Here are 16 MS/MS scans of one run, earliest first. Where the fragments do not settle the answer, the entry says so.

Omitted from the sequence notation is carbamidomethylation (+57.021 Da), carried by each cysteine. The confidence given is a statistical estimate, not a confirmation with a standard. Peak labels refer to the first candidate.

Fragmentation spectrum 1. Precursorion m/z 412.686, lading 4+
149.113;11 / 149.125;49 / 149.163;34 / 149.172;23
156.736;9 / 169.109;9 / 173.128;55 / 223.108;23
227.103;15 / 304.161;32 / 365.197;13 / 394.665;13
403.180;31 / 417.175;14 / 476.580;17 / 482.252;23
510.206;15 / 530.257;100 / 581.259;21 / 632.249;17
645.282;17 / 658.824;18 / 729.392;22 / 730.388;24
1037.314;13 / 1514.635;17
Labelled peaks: y_2 304.161, y_4 530.257, y_5 645.282, y_10^2+ 581.259
Best candidate: VSYHHGNHADPEER (90%)
PTMs: none
Formula: C69H98N24O24
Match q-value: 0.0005
Species: Homo sapiens

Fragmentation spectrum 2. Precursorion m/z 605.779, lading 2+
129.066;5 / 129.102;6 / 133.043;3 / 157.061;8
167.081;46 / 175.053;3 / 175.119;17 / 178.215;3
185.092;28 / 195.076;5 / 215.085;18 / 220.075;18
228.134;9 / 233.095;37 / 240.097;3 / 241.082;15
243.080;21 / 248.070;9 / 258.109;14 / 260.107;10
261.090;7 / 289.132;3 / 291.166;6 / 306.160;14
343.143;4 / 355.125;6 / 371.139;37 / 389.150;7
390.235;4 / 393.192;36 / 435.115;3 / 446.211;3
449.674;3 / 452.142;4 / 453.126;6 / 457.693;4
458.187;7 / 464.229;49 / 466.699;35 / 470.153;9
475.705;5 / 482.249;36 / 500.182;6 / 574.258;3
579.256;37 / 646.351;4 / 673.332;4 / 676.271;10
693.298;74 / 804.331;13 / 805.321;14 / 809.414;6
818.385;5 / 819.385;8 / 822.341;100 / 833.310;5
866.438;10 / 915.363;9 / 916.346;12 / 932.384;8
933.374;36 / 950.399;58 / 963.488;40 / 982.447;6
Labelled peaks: y_3 291.166, y_4 390.235, y_6 646.351, y_7 809.414, y_8 866.438, y_9 963.488, y_9^2+ 482.249, b_2 248.070, y_1-H2O 129.102, a_1 133.043, a_2 220.075
Best candidate: CSPGYQQVGSK (90%)
PTMs: only the fixed ones
Formula: C50H79N15O18S
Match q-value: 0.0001
Species: Homo sapiens
Looks chimeric with: EMQENDASMR [z=2] - y_1 175.119, b_2 261.090, y_2 306.160, b_3 389.150, y_3 393.192, y_4 464.229, y_5 579.256, y_6 693.298, y_7 822.341, y_8 950.399

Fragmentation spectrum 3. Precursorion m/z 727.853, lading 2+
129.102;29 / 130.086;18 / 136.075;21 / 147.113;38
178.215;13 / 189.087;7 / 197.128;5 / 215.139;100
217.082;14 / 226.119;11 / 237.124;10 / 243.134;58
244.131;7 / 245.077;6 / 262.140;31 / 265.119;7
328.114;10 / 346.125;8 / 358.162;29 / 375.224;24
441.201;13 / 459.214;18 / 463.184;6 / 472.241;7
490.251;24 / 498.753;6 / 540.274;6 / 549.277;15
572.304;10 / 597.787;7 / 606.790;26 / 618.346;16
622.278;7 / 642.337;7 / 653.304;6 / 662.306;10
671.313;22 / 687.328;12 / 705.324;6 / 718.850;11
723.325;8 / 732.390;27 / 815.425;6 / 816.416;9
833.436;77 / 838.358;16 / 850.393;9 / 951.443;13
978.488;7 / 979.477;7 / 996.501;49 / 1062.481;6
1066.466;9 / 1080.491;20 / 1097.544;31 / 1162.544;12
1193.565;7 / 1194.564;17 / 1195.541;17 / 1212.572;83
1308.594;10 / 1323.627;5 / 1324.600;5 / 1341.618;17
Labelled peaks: y_1 147.113, y_2 262.140, y_3 375.224, y_4 490.251, y_5 618.346, y_6 732.390, y_7 833.436, y_8 996.501, y_8^2+ 498.753, y_9 1097.544, y_9^2+ 549.277, y_10 1212.572, y_10^2+ 606.790, y_11 1341.618, y_11^2+ 671.313, b_2 243.134, b_3 358.162, b_4 459.214, b_5 622.278, b_6 723.325, b_9 1080.491, b_10 1193.565, b_11 1308.594, y_1-H2O 129.102, y_1-NH3 130.086, y_2-H2O 244.131, y_4-H2O 472.241, y_7-H2O 815.425, y_7-NH3 816.416, y_8-H2O 978.488, y_8-NH3 979.477, y_9-H2O^2+ 540.274, y_10-H2O 1194.564, y_10-NH3 1195.541, y_10-H2O^2+ 597.787, y_11-NH3 1324.600, y_11-H2O^2+ 662.306, b_4-H2O 441.201, b_9-H2O 1062.481, a_2 215.139, prec-H2O^2+ 718.850, internal-DT-CO 189.087, internal-DT 217.082, internal-TY-CO 237.124, internal-ED 245.077, internal-TY 265.119, internal-EDT-H2O 328.114, internal-EDT 346.125, immonium Y 136.075
Best candidate: LEDTYTNKDLDK (99%)
PTMs: none
Formula: C62H99N15O25
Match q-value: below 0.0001
Species: Homo sapiens

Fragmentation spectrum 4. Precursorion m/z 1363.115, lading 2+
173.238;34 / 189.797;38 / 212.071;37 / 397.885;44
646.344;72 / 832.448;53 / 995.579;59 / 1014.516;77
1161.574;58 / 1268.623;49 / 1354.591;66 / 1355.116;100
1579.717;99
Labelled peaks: y_5 646.344, y_7 832.448, y_10 1161.574, y_14 1579.717, prec-NH3^2+ 1354.591
Best candidate: TESENQKESLSSEDNSQSVQEELK (60%)

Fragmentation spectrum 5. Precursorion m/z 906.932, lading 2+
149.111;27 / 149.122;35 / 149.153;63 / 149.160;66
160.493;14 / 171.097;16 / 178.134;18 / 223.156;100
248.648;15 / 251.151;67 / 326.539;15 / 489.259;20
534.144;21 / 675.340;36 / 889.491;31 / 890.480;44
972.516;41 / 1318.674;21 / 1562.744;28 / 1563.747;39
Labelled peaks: y_6 675.340, y_9 972.516, y_13 1318.674, y_15 1562.744, b_2 251.151, a_2 223.156, y_15 M+1 1563.747
Best candidate: HIEDTGSTPSIGENDLK (90%)
PTMs: none
Formula: C75H121N21O31
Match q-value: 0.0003
Species: Homo sapiens

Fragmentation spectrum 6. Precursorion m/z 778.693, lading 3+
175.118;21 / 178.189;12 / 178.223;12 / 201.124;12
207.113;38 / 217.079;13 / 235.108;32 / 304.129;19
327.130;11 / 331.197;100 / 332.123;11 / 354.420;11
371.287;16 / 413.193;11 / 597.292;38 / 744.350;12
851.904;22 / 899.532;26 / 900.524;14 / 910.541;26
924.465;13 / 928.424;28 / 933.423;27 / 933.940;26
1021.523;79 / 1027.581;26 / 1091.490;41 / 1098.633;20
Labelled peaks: y_1 175.118, y_5 597.292, y_8 924.465, y_9 1021.523, y_13^2+ 744.350, y_15^2+ 851.904, y_16^2+ 933.423, b_2 235.108, b_3-H2O 304.129, a_2 207.113
Best candidate: FSSFYSQSQNHPVLDMGPHR (90%)
PTMs: none
Formula: C103H148N30O31S
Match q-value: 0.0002
Species: Homo sapiens

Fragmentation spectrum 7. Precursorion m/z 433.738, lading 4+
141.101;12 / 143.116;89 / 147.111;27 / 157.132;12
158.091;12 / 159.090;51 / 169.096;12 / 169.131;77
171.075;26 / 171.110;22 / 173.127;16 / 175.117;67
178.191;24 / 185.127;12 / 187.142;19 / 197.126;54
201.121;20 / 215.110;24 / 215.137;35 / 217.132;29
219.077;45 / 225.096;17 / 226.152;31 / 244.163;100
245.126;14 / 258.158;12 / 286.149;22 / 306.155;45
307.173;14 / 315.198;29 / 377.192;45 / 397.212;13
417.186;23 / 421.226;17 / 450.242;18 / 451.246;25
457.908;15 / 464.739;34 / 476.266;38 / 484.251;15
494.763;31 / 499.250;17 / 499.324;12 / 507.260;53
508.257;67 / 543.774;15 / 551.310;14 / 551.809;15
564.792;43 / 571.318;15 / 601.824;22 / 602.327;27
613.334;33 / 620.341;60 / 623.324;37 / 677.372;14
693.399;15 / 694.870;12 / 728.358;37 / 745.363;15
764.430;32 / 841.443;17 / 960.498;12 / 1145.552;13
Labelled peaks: y_1 147.111, y_2 244.163, y_3 315.198, y_5 499.324, y_7 693.399, y_8 764.430, y_9^2+ 451.246, y_10^2+ 494.763, y_11^2+ 551.310, y_12^2+ 601.824, y_13^2+ 694.870, b_2 245.126, y_2-H2O 226.152, a_2 217.132, internal-PVWT 484.251, immonium W 159.090, y_11^2+ M+1 551.809, y_12^2+ M+1 602.327
Best candidate: FPVWTISHAGHALAPK (99%)
PTMs: none
Formula: C83H122N22O19
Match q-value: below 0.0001
Species: Homo sapiens

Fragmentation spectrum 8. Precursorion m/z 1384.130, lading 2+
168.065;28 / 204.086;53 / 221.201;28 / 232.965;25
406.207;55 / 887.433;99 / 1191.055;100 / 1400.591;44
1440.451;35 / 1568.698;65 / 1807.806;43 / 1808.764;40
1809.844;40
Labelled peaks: y_8 887.433, y_13 1400.591, y_15 1568.698, y_18 1807.806, y_24^2+ 1191.055, internal-PPPN 406.207
Best candidate: EQEPPPNPAPAAPAPGEDDPSSWASPR (60%)

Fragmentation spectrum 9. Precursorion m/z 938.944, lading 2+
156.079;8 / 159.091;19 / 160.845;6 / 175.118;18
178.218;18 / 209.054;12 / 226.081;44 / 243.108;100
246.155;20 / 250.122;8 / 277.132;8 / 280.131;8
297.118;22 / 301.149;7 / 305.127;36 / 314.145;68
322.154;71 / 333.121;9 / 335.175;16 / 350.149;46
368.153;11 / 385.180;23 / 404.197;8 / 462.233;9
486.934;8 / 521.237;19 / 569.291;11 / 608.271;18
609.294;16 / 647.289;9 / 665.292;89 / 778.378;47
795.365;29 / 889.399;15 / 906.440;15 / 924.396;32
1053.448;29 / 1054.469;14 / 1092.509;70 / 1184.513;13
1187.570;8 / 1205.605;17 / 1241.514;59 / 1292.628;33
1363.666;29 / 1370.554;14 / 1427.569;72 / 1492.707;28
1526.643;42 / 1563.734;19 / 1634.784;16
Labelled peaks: y_3 335.175, y_5 521.237, y_6 608.271, y_7 665.292, y_8 778.378, y_9 906.440, y_10 1092.509, y_11 1205.605, y_12 1292.628, y_13 1363.666, y_14 1492.707, y_15 1563.734, y_16 1634.784, b_2 243.108, b_3 314.145, b_4 385.180, y_7-H2O 647.289, y_9-NH3 889.399, b_2-NH3 226.081, b_3-NH3 297.118, b_4-NH3 368.153, immonium W 159.091
Best candidate: NQAAEASIWQIGSGEGMK (99%)
PTMs: none
Formula: C79H125N23O28S
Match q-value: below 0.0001
Species: Homo sapiens

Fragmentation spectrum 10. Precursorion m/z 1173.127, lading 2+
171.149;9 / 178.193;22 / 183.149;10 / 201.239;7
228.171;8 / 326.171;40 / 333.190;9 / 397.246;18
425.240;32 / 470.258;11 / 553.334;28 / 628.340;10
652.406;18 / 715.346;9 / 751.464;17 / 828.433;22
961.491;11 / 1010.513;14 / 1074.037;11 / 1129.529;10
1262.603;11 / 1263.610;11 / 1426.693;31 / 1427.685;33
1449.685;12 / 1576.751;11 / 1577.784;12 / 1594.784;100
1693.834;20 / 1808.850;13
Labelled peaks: y_2 333.190, y_3 470.258, y_6 715.346, y_7 828.433, y_10 1129.529, y_13 1426.693, y_15 1594.784, y_16 1693.834, y_17 1808.850, y_18^2+ 961.491, b_6 652.406, b_7 751.464, y_15-H2O 1576.751, y_15-NH3 1577.784, a_2 171.149, internal-VK 228.171, internal-PLD 326.171, internal-PLDV 425.240, y_13 M+1 1427.685
Best candidate: VVKPLDVPAPSLEGDLGSTHWK (90%)
PTMs: none
Formula: C107H169N27O32
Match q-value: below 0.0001
Species: Homo sapiens

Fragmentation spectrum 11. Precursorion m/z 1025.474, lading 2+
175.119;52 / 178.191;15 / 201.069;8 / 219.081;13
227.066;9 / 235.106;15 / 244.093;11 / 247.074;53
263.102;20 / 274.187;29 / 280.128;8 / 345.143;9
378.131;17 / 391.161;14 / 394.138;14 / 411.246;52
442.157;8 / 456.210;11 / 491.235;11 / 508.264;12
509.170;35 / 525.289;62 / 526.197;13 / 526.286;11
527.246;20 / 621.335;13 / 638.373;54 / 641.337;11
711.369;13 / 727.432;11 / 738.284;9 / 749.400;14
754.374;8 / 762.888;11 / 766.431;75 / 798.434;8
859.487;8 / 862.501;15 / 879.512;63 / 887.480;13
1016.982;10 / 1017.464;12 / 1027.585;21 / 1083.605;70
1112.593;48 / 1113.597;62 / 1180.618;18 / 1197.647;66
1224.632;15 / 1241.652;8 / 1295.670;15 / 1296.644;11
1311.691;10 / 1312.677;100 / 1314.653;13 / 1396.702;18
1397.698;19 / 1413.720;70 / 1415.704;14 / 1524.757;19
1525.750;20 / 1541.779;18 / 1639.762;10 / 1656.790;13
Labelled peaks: y_1 175.119, y_2 274.187, y_3 411.246, y_4 525.289, y_5 638.373, y_6 766.431, y_7 879.512, y_9 1083.605, y_10 1197.647, y_11 1312.677, y_12 1413.720, y_13 1541.779, b_2 247.074, b_3 394.138, b_4 509.170, y_4-NH3 508.264, y_6-NH3 749.400, y_10-NH3 1180.618, y_12-NH3 1396.702, y_13-NH3 1524.757, a_2 219.081, internal-DF-CO 235.106, internal-DQ 244.093, internal-DF 263.102, internal-DQT 345.143, internal-DFD 378.131, internal-FDQ 391.161, y_12-NH3 M+1 1397.698, y_13-NH3 M+1 1525.750
Best candidate: MDFDQTDNGFLQLNHVR (99%)
PTMs: none
Formula: C88H132N26O29S
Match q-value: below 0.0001
Species: Homo sapiens

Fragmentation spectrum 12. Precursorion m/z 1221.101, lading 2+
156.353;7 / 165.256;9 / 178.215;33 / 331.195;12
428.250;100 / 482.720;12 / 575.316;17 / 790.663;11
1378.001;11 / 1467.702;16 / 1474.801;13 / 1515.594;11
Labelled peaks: y_3 331.195, y_4 428.250, y_5 575.316, y_13 1467.702
Best candidate: FVEKEDLLSHFYETGAFPPSK (60%)

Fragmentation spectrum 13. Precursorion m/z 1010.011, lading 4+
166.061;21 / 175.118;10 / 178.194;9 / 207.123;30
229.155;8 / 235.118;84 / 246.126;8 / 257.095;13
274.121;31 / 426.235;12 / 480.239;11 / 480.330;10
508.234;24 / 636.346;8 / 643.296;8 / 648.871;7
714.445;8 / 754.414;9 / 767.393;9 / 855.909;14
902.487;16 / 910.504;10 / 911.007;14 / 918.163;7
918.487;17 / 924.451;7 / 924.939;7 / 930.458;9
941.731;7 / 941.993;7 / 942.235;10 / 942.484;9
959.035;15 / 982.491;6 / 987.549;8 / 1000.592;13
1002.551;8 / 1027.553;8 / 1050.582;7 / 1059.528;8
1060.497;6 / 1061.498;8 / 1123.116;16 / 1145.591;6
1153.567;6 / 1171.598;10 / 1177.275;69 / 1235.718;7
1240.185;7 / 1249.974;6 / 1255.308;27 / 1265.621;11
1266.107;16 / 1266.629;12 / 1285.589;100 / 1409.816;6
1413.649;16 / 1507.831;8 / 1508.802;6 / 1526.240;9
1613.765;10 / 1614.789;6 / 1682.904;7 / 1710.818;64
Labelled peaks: y_1 175.118, y_5 636.346, y_6 767.393, y_7 930.458, y_10 1285.589, y_10^2+ 643.296, y_11 1413.649, y_13 1613.765, y_14 1710.818, y_14^2+ 855.909, y_15^2+ 924.451, y_21^2+ 1265.621, y_31^3+ 1177.275, y_33^3+ 1255.308, y_33^4+ 941.731, b_2 274.121, b_4 508.234, b_8 987.549, b_14 1507.831, b_14^2+ 754.414, b_17^2+ 902.487, b_18^2+ 959.035, b_25^3+ 918.163, a_2 246.126, a_4 480.239, internal-PH-CO 207.123, internal-PH 235.118, internal-PSLQ 426.235, internal-PLLR 480.330, internal-PHPLLR 714.445
Best candidate: LCPHPLLRPPPSAAPQAILCHPSLQPEEYMAYVQR (90%)
PTMs: only the fixed ones
Formula: C181H282N50O49S3
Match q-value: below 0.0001
Species: Homo sapiens

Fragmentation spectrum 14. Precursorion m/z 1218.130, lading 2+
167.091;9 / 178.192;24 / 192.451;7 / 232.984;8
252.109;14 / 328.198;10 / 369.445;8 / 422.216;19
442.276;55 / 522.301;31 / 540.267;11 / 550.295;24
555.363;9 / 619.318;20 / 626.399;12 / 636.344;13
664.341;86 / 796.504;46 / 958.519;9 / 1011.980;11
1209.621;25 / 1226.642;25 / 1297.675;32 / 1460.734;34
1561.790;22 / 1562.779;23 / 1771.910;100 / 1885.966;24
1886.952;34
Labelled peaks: y_4 442.276, y_5 555.363, y_6 626.399, y_8 796.504, y_12 1226.642, y_13 1297.675, y_14 1460.734, y_15 1561.790, y_17 1771.910, y_18 1885.966, b_5 550.295, b_6 664.341, b_11 1209.621, y_3-NH3 328.198, a_5 522.301, a_6 636.344, internal-HN 252.109, internal-LGHN 422.216
Best candidate: LELGHNPLTYAGEEDGLALPGLR (90%)
PTMs: none
Formula: C108H171N29O35
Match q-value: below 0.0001
Species: Homo sapiens

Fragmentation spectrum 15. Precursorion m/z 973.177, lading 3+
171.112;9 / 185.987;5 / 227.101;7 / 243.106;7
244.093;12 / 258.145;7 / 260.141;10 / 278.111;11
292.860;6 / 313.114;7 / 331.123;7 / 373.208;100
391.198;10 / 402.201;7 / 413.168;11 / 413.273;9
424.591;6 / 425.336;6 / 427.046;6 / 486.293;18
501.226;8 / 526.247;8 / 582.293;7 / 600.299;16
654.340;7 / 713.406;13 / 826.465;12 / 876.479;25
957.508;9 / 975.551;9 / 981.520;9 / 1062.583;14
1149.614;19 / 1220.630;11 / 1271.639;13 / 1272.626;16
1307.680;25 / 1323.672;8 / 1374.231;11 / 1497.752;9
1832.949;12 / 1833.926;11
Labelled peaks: y_3 373.208, y_4 486.293, y_7 876.479, y_8 975.551, y_9 1062.583, y_10 1149.614, y_12 1307.680, y_12^2+ 654.340, y_17 1832.949, b_2 171.112, b_5 501.226, b_6 600.299, b_8 826.465, b_9 957.508, b_14 1497.752, b_6-H2O 582.293, a_3 258.145, internal-PE 227.101, internal-DQ 244.093, internal-MK 260.141, internal-YN 278.111, internal-DQS-H2O 313.114, internal-DQS 331.123, internal-YNL 391.198, internal-PDAE 413.168, internal-SVLL 413.273, internal-PDAEL 526.247
Best candidate: AVDQSVLLMKPDAELSASSVYNLLPEK (99%)
PTMs: none
Formula: C129H213N31O43S
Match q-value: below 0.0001
Species: Homo sapiens

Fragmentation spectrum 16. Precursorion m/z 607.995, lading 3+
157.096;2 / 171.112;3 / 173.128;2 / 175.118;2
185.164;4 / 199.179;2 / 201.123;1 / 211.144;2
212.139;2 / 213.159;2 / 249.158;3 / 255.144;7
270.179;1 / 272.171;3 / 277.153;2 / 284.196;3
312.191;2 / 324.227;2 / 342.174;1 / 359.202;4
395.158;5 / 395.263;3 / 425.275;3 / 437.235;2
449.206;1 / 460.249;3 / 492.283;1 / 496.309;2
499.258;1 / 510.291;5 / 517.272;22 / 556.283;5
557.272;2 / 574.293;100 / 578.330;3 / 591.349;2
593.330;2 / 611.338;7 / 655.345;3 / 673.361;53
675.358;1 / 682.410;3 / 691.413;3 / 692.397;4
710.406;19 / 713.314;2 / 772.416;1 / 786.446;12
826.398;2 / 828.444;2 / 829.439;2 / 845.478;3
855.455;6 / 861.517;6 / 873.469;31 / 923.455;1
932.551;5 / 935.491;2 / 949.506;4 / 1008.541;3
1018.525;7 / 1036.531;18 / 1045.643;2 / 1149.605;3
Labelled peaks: y_1 175.118, y_2 272.171, y_3 359.202, y_4 460.249, y_5 517.272, y_6 574.293, y_7 673.361, y_8 786.446, y_9 949.506, b_3 312.191, b_4 425.275, b_5 496.309, b_6 611.338, b_7 710.406, b_8 873.469, b_9 1036.531, b_10 1149.605, y_2-NH3 255.144, y_3-NH3 342.174, y_5-H2O 499.258, y_6-H2O 556.283, y_7-H2O 655.345, b_6-H2O 593.330, b_7-H2O 692.397, b_8-H2O 855.455, b_9-H2O 1018.525, a_2 171.112, a_3 284.196, a_7 682.410, a_8 845.478, a_9 1008.541, internal-VG 157.096, internal-IV-CO 185.164, internal-PL 211.144, internal-IV 213.159, internal-YI-CO 249.158, internal-IVG 270.179, internal-YI 277.153, internal-PLI 324.227, internal-PLIA 395.263, internal-PLIAD 510.291
Best candidate: TPLIADVYYIVGGTSPR (99%)
PTMs: none
Formula: C84H132N20O25
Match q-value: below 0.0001
Species: Homo sapiens
Looks chimeric with: VALAGLLGFGLGK [z=2] - y_6 578.330, y_7 691.413, y_9 861.517, y_10 932.551, y_11 1045.643

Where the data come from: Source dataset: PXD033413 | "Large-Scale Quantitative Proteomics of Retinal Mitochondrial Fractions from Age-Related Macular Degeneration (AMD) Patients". organism=Homo sapiens. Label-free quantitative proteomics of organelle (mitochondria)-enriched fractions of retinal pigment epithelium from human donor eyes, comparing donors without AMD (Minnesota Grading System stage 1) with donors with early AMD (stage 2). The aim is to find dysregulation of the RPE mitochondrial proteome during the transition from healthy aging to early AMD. Recorded for this sample: material: retinal pigment epithelium, organelle-enriched fraction; clinical group: no AMD (Minnesota Grading System stage 1). Proteolysis was carried out with trypsin. Instrument of acquisition: Orbitrap Fusion Lumos.